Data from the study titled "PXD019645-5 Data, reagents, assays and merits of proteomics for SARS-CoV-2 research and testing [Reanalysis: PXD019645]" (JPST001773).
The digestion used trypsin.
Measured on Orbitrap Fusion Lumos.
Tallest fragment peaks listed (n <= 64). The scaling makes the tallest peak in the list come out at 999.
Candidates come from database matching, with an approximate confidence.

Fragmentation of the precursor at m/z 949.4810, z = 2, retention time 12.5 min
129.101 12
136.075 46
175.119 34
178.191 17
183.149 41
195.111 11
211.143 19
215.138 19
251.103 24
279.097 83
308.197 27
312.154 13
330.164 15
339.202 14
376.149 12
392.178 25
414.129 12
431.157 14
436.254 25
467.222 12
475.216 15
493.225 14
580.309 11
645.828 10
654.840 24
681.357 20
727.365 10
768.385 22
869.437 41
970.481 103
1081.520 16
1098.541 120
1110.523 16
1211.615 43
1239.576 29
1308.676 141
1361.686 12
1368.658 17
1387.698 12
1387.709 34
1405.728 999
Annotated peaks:
1405.728,y12
1308.676,y11
1098.541,y9
970.481,y8
279.097,b2
136.075,immonium Y
1211.615,y10
183.149,int PI-CO
869.437,y7
1387.709,y12-H2O
175.119,y1
308.197,int PPI
436.254,int PPIQ
392.178,b3
251.103,a2
654.840,y11^2+
768.385,y6
681.357,y5
215.138,int LT
211.143,int PI
1081.520,y9-NH3
330.164,int DLT
475.216,b4-H2O
493.225,b4
339.202,int PIQ
312.154,int DLT-H2O
467.222,y3
580.309,y4
195.111,int PP
645.828,y11-H2O^2+
ID: YDLTPPIQTTSTLYER, probability 99%
Modifications: none
Elemental formula: C85H132N20O29
Intensity explained: 92%
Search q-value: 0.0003
Order taken from the database: Y1-D2, Y14-E15